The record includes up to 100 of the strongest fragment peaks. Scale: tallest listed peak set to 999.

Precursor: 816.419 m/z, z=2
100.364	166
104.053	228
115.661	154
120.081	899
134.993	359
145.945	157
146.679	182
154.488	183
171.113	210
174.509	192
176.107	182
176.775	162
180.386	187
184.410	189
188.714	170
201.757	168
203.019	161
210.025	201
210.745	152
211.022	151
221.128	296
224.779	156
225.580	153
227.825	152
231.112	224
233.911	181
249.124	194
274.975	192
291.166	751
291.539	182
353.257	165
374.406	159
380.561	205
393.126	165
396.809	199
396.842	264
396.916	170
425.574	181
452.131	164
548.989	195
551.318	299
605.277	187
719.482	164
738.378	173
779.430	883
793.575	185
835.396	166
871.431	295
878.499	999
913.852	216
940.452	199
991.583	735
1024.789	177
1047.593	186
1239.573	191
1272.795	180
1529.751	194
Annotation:
mz,ion
104.053,M immonium
120.081,F immonium
221.128,a2
231.112,b2-H2O
249.124,b2
291.166,y3
393.126,internal MNM(+15.99)
551.318,y5
779.430,y7
878.499,y8
991.583,y9
First choice: FTMNM(+15.99)LVDIFLGSK
Probability correct: 75%
Lower-ranked matches: FTM(+15.99)NMLVDIFLGSK (15%)
Protein match: RecQ-like DNA helicase BLM (BLM, P54132)
Position in protein: 1109-1122
Taxon: Homo sapiens
Neutral mass: 1630.823 Da

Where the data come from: The sample derives from Homo sapiens. Conditions of this sample: strain: U2OS; material: cells; method: Q Exactive HF; fraction: F6. Protease used: trypsin. Fragmented using HCD.